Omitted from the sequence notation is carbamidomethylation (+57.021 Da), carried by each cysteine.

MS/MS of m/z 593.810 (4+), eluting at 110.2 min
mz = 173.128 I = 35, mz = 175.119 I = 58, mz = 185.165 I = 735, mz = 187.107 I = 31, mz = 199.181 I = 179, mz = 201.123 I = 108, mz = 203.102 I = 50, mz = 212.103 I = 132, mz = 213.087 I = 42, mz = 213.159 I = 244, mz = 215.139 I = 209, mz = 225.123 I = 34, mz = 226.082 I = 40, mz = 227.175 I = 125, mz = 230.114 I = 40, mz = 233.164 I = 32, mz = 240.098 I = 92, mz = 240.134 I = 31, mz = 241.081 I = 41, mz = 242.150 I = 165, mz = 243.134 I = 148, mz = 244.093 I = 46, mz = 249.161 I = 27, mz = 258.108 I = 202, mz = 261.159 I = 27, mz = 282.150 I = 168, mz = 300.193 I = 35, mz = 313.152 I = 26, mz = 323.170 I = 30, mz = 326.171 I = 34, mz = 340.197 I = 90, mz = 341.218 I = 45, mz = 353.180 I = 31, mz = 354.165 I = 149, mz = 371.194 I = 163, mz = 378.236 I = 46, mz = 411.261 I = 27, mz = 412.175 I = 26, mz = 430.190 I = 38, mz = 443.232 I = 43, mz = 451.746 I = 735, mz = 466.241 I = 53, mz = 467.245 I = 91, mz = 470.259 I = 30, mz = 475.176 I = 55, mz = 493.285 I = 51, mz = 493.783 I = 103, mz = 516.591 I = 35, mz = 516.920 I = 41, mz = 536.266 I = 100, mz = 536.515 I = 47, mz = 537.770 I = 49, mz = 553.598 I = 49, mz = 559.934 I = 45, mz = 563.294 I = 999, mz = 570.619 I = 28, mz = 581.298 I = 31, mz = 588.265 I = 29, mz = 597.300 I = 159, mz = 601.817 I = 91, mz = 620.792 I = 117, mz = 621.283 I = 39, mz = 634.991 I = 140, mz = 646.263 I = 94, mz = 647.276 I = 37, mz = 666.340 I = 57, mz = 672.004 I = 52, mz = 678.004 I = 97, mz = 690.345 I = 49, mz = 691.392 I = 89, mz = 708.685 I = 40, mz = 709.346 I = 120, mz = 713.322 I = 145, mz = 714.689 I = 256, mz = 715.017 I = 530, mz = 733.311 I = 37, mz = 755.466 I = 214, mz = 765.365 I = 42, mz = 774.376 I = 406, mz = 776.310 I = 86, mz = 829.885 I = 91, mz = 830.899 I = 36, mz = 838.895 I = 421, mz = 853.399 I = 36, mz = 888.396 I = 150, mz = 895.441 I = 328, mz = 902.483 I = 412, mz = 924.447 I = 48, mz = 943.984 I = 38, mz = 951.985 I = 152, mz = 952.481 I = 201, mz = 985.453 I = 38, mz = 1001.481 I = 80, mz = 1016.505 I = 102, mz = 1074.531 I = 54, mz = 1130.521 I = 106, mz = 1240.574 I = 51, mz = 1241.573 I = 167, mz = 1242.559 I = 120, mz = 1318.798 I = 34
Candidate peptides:
1) VLQEILESEEKGDPNKPSGFR (99%)
Modified residues: none
Calculated monoisotopic mass: 2371.2020 Da
Matched intensity: 65%
Bond coverage: 14 of 20
Protein match: PDZ and LIM domain protein 1 (PDLIM1, O00151)
Species: Homo sapiens
Order not fixed by the main ion series: V1-L2, S8-E9, G12-D13, P14-N15, S18-F20
Peak labels: 175.119 y1, 185.165 a2, 199.181 int. IL-CO, 212.103 int. PN, 213.087 int. DP, 213.159 b2, 215.139 int. EI-CO, 225.123 int. EI-H2O, 227.175 int. IL, 230.114 int. QE-CO, 240.098 int. QE-H2O, 242.150 int. LQ, 243.134 int. EI, 258.108 int. QE, 282.150 y5^2, 340.197 int. PNK, 341.218 b3, 353.180 int. LQE-H2O, 371.194 int. LQE, 430.190 int. EKGD, 443.232 y8-NH3^2, 451.746 y8^2, 466.241 y4, 470.259 b4, 516.591 y14^3, 516.920 y14^3 isotope, 537.770 y10^2, 563.294 y5, 597.300 y16^3, 601.817 y11^2, 634.991 y17^3, 666.340 y12^2, 678.004 y18^3, 691.392 y6, 765.365 y14-H2O^2, 774.376 y14^2, 829.885 y15-H2O^2, 838.895 y15^2, 895.441 y16^2, 902.483 y8, 951.985 y17^2, 952.481 y17^2 isotope, 1016.505 y18^2, 1074.531 y10

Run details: Taxonomy: Homo sapiens. The sample: material: peripheral blood mononuclear cell nuclear extract; treatment: none (nuclear proteome); extract: nuclear extract, FASP digest; method: label-free, SAX fractionation; fraction: SAX pH 5. Spectra were acquired by HCD fragmentation.